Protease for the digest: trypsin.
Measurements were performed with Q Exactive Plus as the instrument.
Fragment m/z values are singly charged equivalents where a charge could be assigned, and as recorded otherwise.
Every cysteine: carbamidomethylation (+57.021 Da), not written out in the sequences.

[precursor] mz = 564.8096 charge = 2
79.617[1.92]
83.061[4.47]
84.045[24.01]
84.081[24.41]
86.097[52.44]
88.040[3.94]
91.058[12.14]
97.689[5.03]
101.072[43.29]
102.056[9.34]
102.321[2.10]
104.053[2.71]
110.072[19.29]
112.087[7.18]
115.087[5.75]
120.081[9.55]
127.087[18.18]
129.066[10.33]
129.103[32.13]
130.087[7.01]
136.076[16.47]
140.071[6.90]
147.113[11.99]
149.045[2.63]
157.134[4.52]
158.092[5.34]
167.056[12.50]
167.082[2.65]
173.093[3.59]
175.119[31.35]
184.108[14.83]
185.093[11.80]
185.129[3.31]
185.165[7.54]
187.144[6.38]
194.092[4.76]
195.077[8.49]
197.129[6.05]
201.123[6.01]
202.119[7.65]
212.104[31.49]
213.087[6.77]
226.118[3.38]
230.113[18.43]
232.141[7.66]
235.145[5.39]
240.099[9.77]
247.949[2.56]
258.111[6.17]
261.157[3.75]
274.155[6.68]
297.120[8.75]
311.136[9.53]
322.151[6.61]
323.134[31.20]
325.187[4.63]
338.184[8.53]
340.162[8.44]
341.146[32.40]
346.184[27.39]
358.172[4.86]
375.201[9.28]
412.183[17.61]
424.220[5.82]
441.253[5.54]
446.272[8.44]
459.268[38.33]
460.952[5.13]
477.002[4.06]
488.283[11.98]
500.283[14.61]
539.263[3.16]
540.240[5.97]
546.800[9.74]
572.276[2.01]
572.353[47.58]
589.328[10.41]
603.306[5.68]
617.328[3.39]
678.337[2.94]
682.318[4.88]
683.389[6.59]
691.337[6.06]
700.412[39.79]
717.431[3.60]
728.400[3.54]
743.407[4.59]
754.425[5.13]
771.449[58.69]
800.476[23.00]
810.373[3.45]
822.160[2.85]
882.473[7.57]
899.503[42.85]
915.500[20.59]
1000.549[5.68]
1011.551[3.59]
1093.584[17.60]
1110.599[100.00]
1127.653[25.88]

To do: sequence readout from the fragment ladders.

Precursor m/z 564.8096 at 2+ works out to 1127.605 Da neutral mass.

y ions in order from the C-terminus, measured from water plus a proton (19.018):
y1 175.119: +156.101 = R
y2 232.141: +57.022 = G
y3 346.184: +114.043 = N
y4 459.268: +113.084 = L/I
y5 572.353: +113.085 = L/I
y6 700.412: +128.059 = Q
y7 771.449: +71.037 = A
y8 899.503: +128.054 = Q
y9 1000.549: +101.046 = T
Between the last y ion and the whole peptide (MH+): 128.06 = Q

The b series goes from the N-terminus, and its starting value is a proton (1.007):
b2 230.113: +229.106 = possibly Q + T
b3 358.172: +128.059 = Q

Matched peptide: QTQAQLINGR. Calculated mass: 1127.605 Da. Note that the steps do not separate L from I.

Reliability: 0.99
Annotation: {"imm Q-NH3": 84.045, "imm L/I": 86.097, "a1": 101.072, "imm R-NH3": 112.087, "y1-NH3": 158.092, "y1": 175.119, "a2": 202.119, "b2-H2O": 212.104, "b2-NH3": 213.087, "b2": 230.113, "y2": 232.141, "b3-H2O": 340.162, "b3-NH3": 341.146, "y3": 346.184, "b3": 358.172, "b4-NH3": 412.183, "y4": 459.268, "b5-H2O": 539.263, "b5-NH3": 540.240, "y5": 572.353, "y6-NH3": 683.389, "y6": 700.412, "y7-NH3": 754.425, "y7": 771.449, "y8-NH3": 882.473, "y8": 899.503, "y9": 1000.549}